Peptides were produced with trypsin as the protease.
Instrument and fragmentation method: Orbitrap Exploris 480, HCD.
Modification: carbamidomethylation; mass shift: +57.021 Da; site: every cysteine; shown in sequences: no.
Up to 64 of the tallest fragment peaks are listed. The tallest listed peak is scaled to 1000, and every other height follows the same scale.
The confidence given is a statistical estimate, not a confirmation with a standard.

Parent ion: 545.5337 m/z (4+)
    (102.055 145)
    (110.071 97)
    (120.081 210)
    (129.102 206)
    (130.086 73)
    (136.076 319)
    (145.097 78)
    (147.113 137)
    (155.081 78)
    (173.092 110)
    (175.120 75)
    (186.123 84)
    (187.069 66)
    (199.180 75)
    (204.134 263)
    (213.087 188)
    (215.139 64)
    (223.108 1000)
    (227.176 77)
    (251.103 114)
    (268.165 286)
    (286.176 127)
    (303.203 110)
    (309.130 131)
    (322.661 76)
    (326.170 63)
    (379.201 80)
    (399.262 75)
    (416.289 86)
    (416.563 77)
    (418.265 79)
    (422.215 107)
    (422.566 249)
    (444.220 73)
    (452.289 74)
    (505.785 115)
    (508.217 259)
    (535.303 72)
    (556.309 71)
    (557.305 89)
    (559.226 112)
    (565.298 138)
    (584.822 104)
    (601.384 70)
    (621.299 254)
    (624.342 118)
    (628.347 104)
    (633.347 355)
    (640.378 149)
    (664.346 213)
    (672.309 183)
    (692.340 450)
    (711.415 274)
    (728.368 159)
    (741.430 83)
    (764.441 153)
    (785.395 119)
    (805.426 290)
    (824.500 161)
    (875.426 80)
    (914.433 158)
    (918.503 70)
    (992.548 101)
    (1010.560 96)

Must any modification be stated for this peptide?
None.

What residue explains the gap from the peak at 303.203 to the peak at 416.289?
The spacing comes out at 113.086. That corresponds to leucine or isoleucine (L/I), residue mass 113.084.

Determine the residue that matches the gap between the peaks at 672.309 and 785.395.
Measured gap 113.086 versus residue mass 113.084: a match to leucine or isoleucine (L/I).

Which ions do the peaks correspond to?
* 147.11 = y1 +K
* 204.13 = y2 +G
* 303.20 = y3 +V
* 416.29 = y4 +L
* 640.38 = y6 +SH
* 711.42 = y7 +A
* 824.50 = y8 +L
* 1010.56 = y10 +GE
* 505.79 = y10^2
* 556.31 = y11^2 +T
* 584.82 = y12^2 +G
* 633.35 = y13^2 +P
* 422.57 = y13^3
* 251.10 = b2 +SY
* 559.23 = b5 +GNH
* 672.31 = b6 +I
* 785.40 = b7 +I
* 914.43 = b8 +E
* 129.10 = y1-H2O
* 130.09 = y1-NH3
* 186.12 = y2-H2O
* 286.18 = y3-NH3
* 399.26 = y4-NH3
* 992.55 = y10-H2O
* 624.34 = y13-H2O^2
* 223.11 = a2
* 155.08 = int PG
* 187.07 = int GE
* 199.18 = int II-CO
* 227.18 = int II
* 309.13 = int GNH
* 422.22 = int GNHI
* 102.06 = imm E
* 110.07 = imm H
* 136.08 = imm Y

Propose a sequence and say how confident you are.
SYGNHIIEPGTGELASHLVGK, very strong
Another precursor seems to contribute: ATILALGEM(+15.99)R [z=2] - b2 173.09, y1 175.12, y4 508.22, y5 621.30, y6 692.34, y7 805.43, y8 918.50